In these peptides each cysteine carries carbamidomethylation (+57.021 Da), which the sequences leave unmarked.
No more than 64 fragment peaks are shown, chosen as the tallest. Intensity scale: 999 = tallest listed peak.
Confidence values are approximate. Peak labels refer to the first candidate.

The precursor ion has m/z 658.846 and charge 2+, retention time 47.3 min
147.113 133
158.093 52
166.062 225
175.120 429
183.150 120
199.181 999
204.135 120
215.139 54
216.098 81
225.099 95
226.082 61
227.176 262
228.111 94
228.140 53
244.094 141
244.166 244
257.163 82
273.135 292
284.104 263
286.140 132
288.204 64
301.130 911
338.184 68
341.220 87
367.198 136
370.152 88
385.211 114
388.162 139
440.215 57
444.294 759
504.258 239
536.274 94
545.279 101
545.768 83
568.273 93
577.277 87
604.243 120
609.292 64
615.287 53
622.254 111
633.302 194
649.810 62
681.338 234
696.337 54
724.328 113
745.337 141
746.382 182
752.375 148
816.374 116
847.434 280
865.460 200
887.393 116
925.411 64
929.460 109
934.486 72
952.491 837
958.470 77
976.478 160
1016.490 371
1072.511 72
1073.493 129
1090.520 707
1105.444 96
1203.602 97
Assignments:
147.113  y(1)
204.135  y(2)
367.198  y(3)
504.258  y(4)
633.302  y(5)
746.382  y(6)
847.434  y(7)
976.478  y(8)
1090.520  y(9)
545.768  y(9)^2
1203.602  y(10)
227.176  b(2)
341.220  b(3)
615.287  y(5)-18
958.470  y(8)-18
1072.511  y(9)-18
1073.493  y(9)-17
577.277  b(10)-17^2
199.181  a(2)
Proposed peptide: IINETIEHYGK
P(correct): 99%
PTMs: none
Theoretical neutral mass: 1315.6772 Da
Explained intensity: 34%
Protein match: Ketoreductase domain-containing protein (101736202, A0A8R1WN93)
Protein's organism: Bombyx mori
Residues the ladder does not order: none
Probably mixed in: YHSLAPM(ox)YYR (2+), giving y(1) 175.120, b(2) 301.130, y(2) 338.184, b(3) 388.162, y(5) 745.337, b(7) 816.374, y(7) 929.460, y(8) 1016.490

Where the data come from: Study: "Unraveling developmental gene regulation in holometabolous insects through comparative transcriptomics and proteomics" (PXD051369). The sample under study is from Bombyx mori. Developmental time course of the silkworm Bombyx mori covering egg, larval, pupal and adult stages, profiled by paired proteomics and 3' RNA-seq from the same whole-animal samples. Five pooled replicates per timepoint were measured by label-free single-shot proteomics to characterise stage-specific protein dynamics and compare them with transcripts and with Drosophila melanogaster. Conditions of this sample: material: whole animal; time: pupa, day 3 post-pupation; stage: pupa. The proteins had been digested by trypsin. Tandem mass spectra were obtained on Orbitrap Exploris 480 by means of HCD fragmentation.